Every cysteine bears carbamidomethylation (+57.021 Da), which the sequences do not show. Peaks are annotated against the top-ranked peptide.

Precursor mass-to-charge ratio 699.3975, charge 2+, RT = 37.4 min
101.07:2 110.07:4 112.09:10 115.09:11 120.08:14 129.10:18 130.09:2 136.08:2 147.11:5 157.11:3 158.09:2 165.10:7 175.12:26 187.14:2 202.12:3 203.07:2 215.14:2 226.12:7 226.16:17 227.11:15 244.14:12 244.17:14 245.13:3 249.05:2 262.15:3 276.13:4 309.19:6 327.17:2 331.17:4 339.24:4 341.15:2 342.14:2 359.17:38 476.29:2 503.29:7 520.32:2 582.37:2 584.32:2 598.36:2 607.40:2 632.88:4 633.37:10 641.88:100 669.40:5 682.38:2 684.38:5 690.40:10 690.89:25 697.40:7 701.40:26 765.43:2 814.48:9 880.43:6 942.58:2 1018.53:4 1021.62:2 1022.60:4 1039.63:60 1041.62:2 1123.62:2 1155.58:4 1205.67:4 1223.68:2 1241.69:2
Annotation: y11++ = 641.88, y9+ = 1039.63, b3+ = 359.17, y6+ = 701.40, y1+ = 175.12, precursor-NH3++ = 690.89, internal PK = 226.16, y2-H2O+ = 244.14, imm. R-NH3 = 112.09, precursor-H2O++ = 690.40, y11-NH3++ = 633.37, y7+ = 814.48, b6+ = 697.40, internal PQ = 226.12, y6-NH3+ = 684.38, a3+ = 331.17, y11-H2O++ = 632.88, b11-H2O+ = 1205.67, internal PKL = 339.24, y9-NH3+ = 1022.60, y2-NH3+ = 245.13, y2+ = 262.15, y1-H2O+ = 157.11, y9-H2O+ = 1021.62, b11+ = 1223.68, b3-H2O+ = 341.15, y1-NH3+ = 158.09, y8+ = 942.58, b3-NH3+ = 342.14, b5+ = 584.32, internal PQT = 327.17, imm. Q = 101.07, internal TL-CO = 187.14, y10++ = 598.36, y9++ = 520.32, internal TL = 215.14, b2+ = 203.07, y4+ = 476.29
Candidate: DSRPKLPQTLSR
Match probability: 99%
Not ruled out: none close
Elemental formula: C59H104N20O19
Calculated mass: 1396.7787 Da
Precursor error: +1.3 ppm
Intensity explained: 74%
Cleavages seen: 9 of 11
Organism: Homo sapiens
Neutral mass: 1396.780 Da

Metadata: This one is from Homo sapiens. Experimental condition: material: colon mucosa biopsy; clinical group: rheumatoid arthritis, gastrointestinal healthy; method: label-free LC-MS/MS, Q Exactive Plus, positive DDA. Protease used: trypsin. Dissociation method: HCD.